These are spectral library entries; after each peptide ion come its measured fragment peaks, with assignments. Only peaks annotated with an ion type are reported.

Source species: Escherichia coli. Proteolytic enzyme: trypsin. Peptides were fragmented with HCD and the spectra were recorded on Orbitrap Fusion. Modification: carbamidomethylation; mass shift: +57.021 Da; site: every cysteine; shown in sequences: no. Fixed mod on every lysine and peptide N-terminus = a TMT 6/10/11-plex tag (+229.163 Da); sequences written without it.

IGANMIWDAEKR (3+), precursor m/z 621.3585
159.091 40 imm(W)
175.119 77 y(1)
266.695 80 y(2)^2
315.265 28 a(1)
343.260 46 b(1)
366.735 100 y(4)^2
400.281 18 b(2)
471.319 17 b(3)
585.362 72 b(4)
615.688 39 parent-NH3^3
699.384 15 b(5)-NH3
716.404 53 b(5)
732.462 21 y(4)
760.401 39 y(11)^2
829.486 27 b(6)
1016.543 18 y(6)-NH3
1033.568 25 y(6)
1130.592 24 b(8)
1131.593 26 b(8)+i
Assignment confidence: 99%

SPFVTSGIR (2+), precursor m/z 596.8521
158.092 11 y(1)-NH3
175.119 43 y(1)
271.176 7 y(2)-NH3
328.198 9 y(3)-NH3
345.224 4 y(3)
415.230 6 y(4)-NH3
432.256 6 y(4)
516.277 4 y(5)-NH3
533.304 7 y(5)
533.335 4 a(3)
561.330 21 b(3)
632.371 5 y(6)
660.398 18 b(4)
761.445 6 b(5)
779.441 4 y(7)
848.477 4 b(6)
876.493 28 y(8)
877.495 100 a(7)
905.498 14 b(7)
Assignment confidence: 99%

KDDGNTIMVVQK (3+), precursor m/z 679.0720
302.208 3 y(3)^2
351.737 21 b(2)^2
376.281 38 y(1)
409.250 57 b(3)^2
437.761 3 b(4)^2
486.329 3 y(2)-H2O
487.313 10 y(2)-NH3
494.782 28 b(5)^2
504.340 49 y(2)
536.301 43 b(6)-H2O^2
545.306 100 b(6)^2
592.843 31 b(7)-H2O^2
601.352 5 y(9)-NH3^2
601.848 77 b(7)^2
603.408 61 y(3)
658.359 3 b(8)-H2O^2
667.368 77 b(8)^2
673.068 3 parent-H2O^3
673.397 16 parent-NH3^3
702.476 35 y(4)
716.902 32 b(9)^2
766.442 5 b(10)^2
817.495 6 b(3)
833.517 47 y(5)
946.601 7 y(6)
988.557 6 b(5)
1071.592 4 b(6)-H2O
1089.607 5 b(6)
1202.688 7 b(7)
1218.711 8 y(9)
1333.733 11 b(8)
1432.793 4 b(9)
Assignment confidence: 99%

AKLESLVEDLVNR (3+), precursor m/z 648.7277
158.093 3 y(1)-NH3
175.119 20 y(1)
201.124 2 SL internal
229.119 2 VE internal
245.078 2 ED internal
272.136 12 y(2)-NH3
273.220 3 a(1)
289.163 4 y(2)
301.215 5 b(1)
329.744 11 b(2)^2
344.146 2 VED internal
358.162 1 EDL internal
371.205 2 y(3)-NH3
386.286 9 b(3)^2
388.232 3 y(3)
450.808 36 b(4)^2
457.231 2 LVED internal
484.290 3 y(4)-NH3
485.318 3 b(5)-H2O^2
494.324 33 b(5)^2
501.316 47 y(4)
541.861 4 b(6)-H2O^2
550.866 38 b(6)^2
599.317 1 y(5)-NH3
600.401 25 b(7)^2
616.344 10 y(5)
642.726 12 parent-H2O^3
664.922 14 b(8)^2
713.431 4 b(9)-H2O^2
722.436 100 b(9)^2
745.387 11 y(6)
778.978 16 b(10)^2
822.486 6 y(12)^2
828.512 4 b(11)^2
844.455 10 y(7)
900.607 2 b(4)
957.540 4 y(8)
987.640 2 b(5)
1044.572 11 y(9)
1100.723 1 b(6)
1173.615 5 y(10)
1286.710 5 y(11)
Assignment confidence: 99%

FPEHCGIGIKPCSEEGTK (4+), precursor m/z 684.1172
110.071 43 imm(H)
133.043 12 imm(C(cam))
218.059 8 CG internal
258.090 5 PC internal
298.097 4 HC internal
331.143 5 CGI internal
349.250 6 a(1)
361.698 6 b(4)-H2O^2
370.703 55 b(4)^2
376.282 20 y(1)
377.245 35 b(1)
388.165 3 CGIG internal
450.718 30 b(5)^2
470.224 4 b(6)-H2O^2
471.355 3 IK internal
474.298 5 b(2)
477.329 8 y(2)
479.229 55 b(6)^2
528.377 22 GIK internal
533.306 11 b(10)^3
534.351 29 y(3)
535.771 10 b(7)^2
564.282 20 b(8)^2
568.779 5 y(8)^2
575.345 17 a(3)
603.340 100 b(3)
620.824 2 b(9)^2
641.461 4 IGIK internal
645.383 4 y(4)-H2O
663.393 15 y(4)
679.866 4 parent-NH3^4
711.043 3 y(15)^3
711.378 5 y(15)^3+i
712.404 10 a(4)
722.388 2 b(4)-H2O
740.399 31 b(4)
747.411 30 y(9)^2
792.436 6 y(5)
799.456 11 b(10)^2
803.953 11 y(10)^2
823.458 5 y(11)-H2O^2
832.464 72 y(11)^2
879.467 11 y(6)
889.006 13 y(12)^2
908.511 3 y(13)-H2O^2
917.516 36 y(13)^2
957.451 3 b(6)
989.023 4 y(14)-NH3^2
997.532 20 y(14)^2
1039.498 6 y(7)
1118.540 6 y(8)-H2O
1136.550 51 y(8)
Assignment confidence: 99%